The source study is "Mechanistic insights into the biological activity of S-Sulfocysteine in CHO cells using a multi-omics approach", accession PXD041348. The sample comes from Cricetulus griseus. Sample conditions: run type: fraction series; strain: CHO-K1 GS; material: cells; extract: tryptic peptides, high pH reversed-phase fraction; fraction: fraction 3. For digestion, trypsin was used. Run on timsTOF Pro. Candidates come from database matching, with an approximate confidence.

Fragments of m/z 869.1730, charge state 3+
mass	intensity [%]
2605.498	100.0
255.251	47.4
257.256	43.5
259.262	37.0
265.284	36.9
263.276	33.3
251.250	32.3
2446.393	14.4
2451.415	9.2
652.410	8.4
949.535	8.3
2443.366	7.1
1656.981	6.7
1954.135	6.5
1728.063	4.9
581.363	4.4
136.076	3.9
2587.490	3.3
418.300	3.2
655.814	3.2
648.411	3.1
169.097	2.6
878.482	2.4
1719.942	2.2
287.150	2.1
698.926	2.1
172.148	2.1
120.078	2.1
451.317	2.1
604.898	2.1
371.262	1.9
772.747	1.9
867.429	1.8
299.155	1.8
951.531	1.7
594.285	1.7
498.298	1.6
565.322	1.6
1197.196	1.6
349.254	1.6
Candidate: [TMTpro]-IYAPEAPYTSPDK[TMTpro]LK[TMTpro] (highly likely, 90%)
Monoisotopic mass: 2604.4985 Da
Backbone bonds with an ion: 9 of 14
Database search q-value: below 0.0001
Order not shown by the fragments: P4-E5, P7-Y8, P11-L14
Marked peaks:
136.08	imm Y
418.30	b1
451.32	y1
581.36	b2
604.90	y5++
648.41	y6++
652.41	b3
698.93	y7++
878.48	b5
949.54	b6
1656.98	y9
1954.14	y12
2605.50	precursor